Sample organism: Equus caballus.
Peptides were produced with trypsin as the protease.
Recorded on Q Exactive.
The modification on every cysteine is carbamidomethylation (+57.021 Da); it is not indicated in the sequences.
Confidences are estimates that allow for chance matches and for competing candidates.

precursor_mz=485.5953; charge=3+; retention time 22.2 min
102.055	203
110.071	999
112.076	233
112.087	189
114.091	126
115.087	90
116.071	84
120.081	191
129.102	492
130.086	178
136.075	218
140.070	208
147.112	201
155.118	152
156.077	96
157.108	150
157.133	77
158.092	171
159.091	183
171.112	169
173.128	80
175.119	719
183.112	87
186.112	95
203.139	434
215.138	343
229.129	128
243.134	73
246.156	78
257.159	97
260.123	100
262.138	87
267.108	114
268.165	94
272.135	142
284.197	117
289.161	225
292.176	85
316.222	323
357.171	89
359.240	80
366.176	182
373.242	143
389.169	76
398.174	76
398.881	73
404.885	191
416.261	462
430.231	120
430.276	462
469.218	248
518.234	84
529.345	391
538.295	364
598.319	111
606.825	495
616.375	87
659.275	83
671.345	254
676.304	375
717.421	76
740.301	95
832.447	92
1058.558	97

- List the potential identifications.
  LEHSRDTSLGLAR 99%

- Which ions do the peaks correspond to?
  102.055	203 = immonium E
110.071	999 = immonium H
112.076	233 = ?
112.087	189 = immonium R-NH3
114.091	126 = ?
115.087	90 = ?
116.071	84 = ?
120.081	191 = ?
129.102	492 = ?
130.086	178 = ?
136.075	218 = ?
140.070	208 = ?
147.112	201 = ?
155.118	152 = ?
156.077	96 = ?
157.108	150 = y1-H2O
157.133	77 = ?
158.092	171 = y1-NH3
159.091	183 = ?
171.112	169 = ?
173.128	80 = ?
175.119	719 = y1
183.112	87 = ?
186.112	95 = ?
203.139	434 = ?
215.138	343 = a2
229.129	128 = y2-NH3
243.134	73 = b2
246.156	78 = y2
257.159	97 = ?
260.123	100 = ?
262.138	87 = ?
267.108	114 = ?
268.165	94 = ?
272.135	142 = ?
284.197	117 = int. LGL
289.161	225 = ?
292.176	85 = ?
316.222	323 = ?
357.171	89 = ?
359.240	80 = y3
366.176	182 = ?
373.242	143 = ?
389.169	76 = ?
398.174	76 = ?
398.881	73 = ?
404.885	191 = y11³⁺
416.261	462 = y4
430.231	120 = ?
430.276	462 = ?
469.218	248 = ?
518.234	84 = ?
529.345	391 = y5
538.295	364 = y10²⁺
598.319	111 = ?
606.825	495 = y11²⁺
616.375	87 = y6
659.275	83 = ?
671.345	254 = y12²⁺
676.304	375 = ?
717.421	76 = y7
740.301	95 = ?
832.447	92 = y8
1058.558	97 = y10-NH3